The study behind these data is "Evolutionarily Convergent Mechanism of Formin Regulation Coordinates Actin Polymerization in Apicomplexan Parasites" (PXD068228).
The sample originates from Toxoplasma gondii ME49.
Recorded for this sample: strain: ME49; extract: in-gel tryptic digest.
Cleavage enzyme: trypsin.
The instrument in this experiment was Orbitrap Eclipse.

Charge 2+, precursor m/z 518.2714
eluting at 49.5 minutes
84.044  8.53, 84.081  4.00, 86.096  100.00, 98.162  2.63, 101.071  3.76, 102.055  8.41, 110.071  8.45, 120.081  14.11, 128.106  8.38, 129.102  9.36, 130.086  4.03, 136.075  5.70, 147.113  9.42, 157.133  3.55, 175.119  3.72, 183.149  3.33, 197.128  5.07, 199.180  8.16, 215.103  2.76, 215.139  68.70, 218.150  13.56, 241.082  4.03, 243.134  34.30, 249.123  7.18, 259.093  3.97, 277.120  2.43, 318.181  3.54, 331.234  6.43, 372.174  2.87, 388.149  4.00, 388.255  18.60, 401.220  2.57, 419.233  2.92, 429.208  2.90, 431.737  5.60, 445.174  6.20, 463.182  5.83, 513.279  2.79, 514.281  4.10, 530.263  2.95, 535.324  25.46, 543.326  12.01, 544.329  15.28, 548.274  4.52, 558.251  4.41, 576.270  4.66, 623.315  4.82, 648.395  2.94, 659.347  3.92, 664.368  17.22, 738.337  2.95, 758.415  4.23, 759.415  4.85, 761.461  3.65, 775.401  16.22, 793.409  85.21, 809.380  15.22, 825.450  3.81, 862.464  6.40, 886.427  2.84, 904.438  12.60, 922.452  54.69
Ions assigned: 147.113: y1 +K, 218.150: y2 +A, 331.234: y3 +L, 388.255: y4 +G, 535.324: y5 +F, 664.368: y6 +E, 793.409: y7 +E, 922.452: y8 +E, 243.134: b2 +LE, 372.174: b3 +E, 129.102: y1-H2O, 130.086: y1-NH3, 775.401: y7-H2O, 904.438: y8-H2O, 215.139: a2, 241.082: EE-H2O internal, 249.123: EF-CO internal, 259.093: EE internal, 277.120: EF internal, 318.181: FGL internal, 463.182: EEFG internal, 84.044: immonium E-H2O, 84.081: immonium K-NH3, 86.096: immonium L/I, 102.055: immonium E, 120.081: immonium F
Matches:
1. LEEEFGLAK: 0.99
Modified residues: none
Molecular formula: C47H74N10O16
Calculated monoisotopic mass: 1034.5284 Da
Precursor error: -0.2 ppm
Explained intensity: 74%
Bond coverage: 8 of 8
Taxon: Toxoplasma gondii
Neutral mass: 1034.528 Da